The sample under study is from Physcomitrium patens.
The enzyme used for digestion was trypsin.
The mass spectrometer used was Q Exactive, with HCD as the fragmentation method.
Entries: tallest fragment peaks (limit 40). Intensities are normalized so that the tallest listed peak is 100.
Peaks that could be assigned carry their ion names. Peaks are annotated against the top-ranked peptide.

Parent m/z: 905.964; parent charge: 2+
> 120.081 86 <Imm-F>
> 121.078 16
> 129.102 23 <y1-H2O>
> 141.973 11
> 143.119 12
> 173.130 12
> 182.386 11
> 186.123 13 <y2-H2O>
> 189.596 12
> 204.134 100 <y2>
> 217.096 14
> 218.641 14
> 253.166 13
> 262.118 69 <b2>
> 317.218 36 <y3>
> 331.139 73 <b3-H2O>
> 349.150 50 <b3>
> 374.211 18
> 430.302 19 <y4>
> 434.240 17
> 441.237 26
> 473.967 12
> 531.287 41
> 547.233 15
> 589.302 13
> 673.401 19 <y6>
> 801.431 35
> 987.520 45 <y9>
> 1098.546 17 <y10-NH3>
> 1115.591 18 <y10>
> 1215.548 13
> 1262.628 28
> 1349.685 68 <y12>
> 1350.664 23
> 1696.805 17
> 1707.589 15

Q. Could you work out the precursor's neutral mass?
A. 1809.913 Da, from (m/z − 1.00728) × 2.

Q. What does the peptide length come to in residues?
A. 16 amino acid residues.

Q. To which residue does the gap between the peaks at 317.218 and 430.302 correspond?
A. Delta = 113.084; match: leucine or isoleucine (L/I) (residue mass 113.084).

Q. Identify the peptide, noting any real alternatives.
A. {"FNSISFQGQEGWIIGK": "high"}

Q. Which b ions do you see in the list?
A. b2 and b3.

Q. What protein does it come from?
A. Photosynthesis system II assembly factor Ycf48/Hcf136-like domain-containing protein (PHYPA_019481, A0A2K1JCF0), residues 247 to 262 (other genes whose proteins hold it: 4).

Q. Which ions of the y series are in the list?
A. y2, y3, y4, y6, y9, y10 and y12.

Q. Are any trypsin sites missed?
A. None present.